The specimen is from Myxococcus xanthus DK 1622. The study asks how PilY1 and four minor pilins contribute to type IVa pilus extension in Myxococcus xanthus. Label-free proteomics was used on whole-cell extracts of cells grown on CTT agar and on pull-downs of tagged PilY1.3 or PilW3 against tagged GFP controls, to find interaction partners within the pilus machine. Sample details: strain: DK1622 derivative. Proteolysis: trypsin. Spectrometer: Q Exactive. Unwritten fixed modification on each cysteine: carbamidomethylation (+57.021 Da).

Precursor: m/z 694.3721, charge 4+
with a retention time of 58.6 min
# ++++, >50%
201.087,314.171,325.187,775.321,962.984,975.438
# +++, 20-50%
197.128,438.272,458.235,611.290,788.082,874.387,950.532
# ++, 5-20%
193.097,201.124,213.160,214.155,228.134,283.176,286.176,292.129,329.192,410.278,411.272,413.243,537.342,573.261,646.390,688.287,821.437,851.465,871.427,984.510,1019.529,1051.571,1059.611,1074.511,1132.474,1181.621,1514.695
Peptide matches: {"AEIVPVQIPGKKPEDVVTVSDDEGPR": "secure, 99%"}
Modified residues: none
Molecular formula: C121H200N32O42
Error: +3.4 ppm
Bond coverage: 14 of 25
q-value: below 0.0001
Source protein: acetyl-CoA C-acetyltransferase (MXAN_3791, Q1D5V0)
Neutral mass: 2773.459 Da
Fragment ions: int(VP) = 197.128, b2 = 201.087, int(VT) = 201.124, int(IV) = 213.160, int(VQ) = 228.134, int(PGK) = 283.176, a3 = 286.176, b3 = 314.171, int(PVQ) = 325.187, y3 = 329.192, int(PGKK) = 411.272, b4 = 413.243, int(PVQI) = 438.272, y4 = 458.235, y5 = 573.261, y6 = 688.287, y7 = 775.321, y22^3 = 788.082, y8 = 874.387, y18^2 = 962.984, y9 = 975.438, y19^2 = 1019.529, y10 = 1074.511, y22^2 = 1181.621, y14 = 1514.695